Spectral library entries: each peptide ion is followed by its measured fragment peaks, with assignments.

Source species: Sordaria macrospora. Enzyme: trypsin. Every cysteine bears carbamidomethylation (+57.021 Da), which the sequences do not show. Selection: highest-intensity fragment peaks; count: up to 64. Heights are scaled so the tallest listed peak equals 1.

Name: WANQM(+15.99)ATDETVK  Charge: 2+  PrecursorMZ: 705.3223
110.070: 0.064
129.102: 0.284 (y1-H2O)
130.065: 0.188
130.086: 0.129 (y1-NH3)
132.079: 0.112
147.113: 0.310 (y1)
158.096: 0.121
170.060: 0.194
173.129: 0.216
186.123: 0.125
196.531: 0.123
201.123: 0.369
204.134: 0.950
213.103: 0.096
230.129: 0.300 (a2)
241.097: 0.147
243.109: 0.132
246.181: 0.155 (y2)
256.094: 0.069
258.124: 0.241 (b2)
274.102: 0.082
300.192: 0.330
317.175: 0.742
317.219: 1.000
338.116: 0.082
347.230: 0.074 (y3)
371.121: 0.105
372.168: 0.140 (b3)
389.132: 0.554
389.188: 0.053
428.142: 0.046
432.246: 0.394
446.153: 0.050
456.209: 0.155
457.198: 0.066
474.219: 0.404
476.271: 0.130 (y4)
484.204: 0.296
502.214: 0.358
531.238: 0.056
541.226: 0.138
547.272: 0.218
556.291: 0.056
559.234: 0.141
591.295: 0.130 (y5)
656.351: 0.257
669.317: 0.085
687.328: 0.362
692.353: 0.213 (y6)
763.383: 0.416 (y7)
776.380: 0.344
846.428: 0.176
910.416: 0.396 (y8)
913.435: 0.461
957.457: 0.067
995.479: 0.113
1012.513: 0.253
1021.439: 0.094 (y9-NH3)
1038.478: 0.141 (y9)
1088.519: 0.206 (y10-CH4SO)
1111.578: 0.143
1152.523: 0.288 (y10)
1159.554: 0.129 (y11-CH4SO)
1223.550: 0.162 (y11)
Probability: 0.99

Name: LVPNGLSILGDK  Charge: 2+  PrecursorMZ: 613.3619
86.094: 0.357 (Imm-L/I)
100.452: 0.010
115.087: 0.107
125.071: 0.012
126.469: 0.020
126.480: 0.012
129.102: 0.069 (y1-H2O)
130.086: 0.026 (y1-NH3)
132.273: 0.011
136.077: 0.018
147.112: 0.098 (y1)
158.941: 0.010
159.092: 0.017
159.284: 0.010
167.082: 0.100
184.107: 0.087 (internal PN-CO)
185.165: 0.814 (a2)
195.075: 0.024
212.103: 0.319 (internal PN)
213.159: 0.246 (b2)
249.160: 0.015
262.140: 0.025 (y2)
269.124: 0.132 (internal PNG)
285.155: 0.017 (internal NGL)
286.143: 0.014
319.161: 0.239 (y3)
337.186: 0.253
353.220: 0.029
354.214: 0.074
365.181: 0.065
382.209: 0.096 (internal PNGL)
432.244: 0.244 (y4)
434.201: 0.017
451.228: 0.076
452.210: 0.037
463.754: 0.025
468.246: 0.014
489.769: 0.015
498.772: 0.063 (y10-NH3^2)
507.284: 1.000 (y10^2)
519.299: 0.020
536.323: 0.017
545.332: 0.111 (y5)
547.288: 0.020
554.329: 0.030
564.315: 0.069
565.293: 0.020
582.323: 0.056 (internal PNGLSI)
632.362: 0.548 (y6)
667.411: 0.024
695.407: 0.018
745.452: 0.131 (y7)
802.465: 0.719 (y8)
867.458: 0.074
881.480: 0.133
882.453: 0.024
899.487: 0.129 (y9-NH3)
916.508: 0.818 (y9)
926.490: 0.060
937.479: 0.032
995.547: 0.355 (y10-H2O)
996.523: 0.028
1013.561: 0.827 (y10)
1254.005: 0.020
Probability: 0.99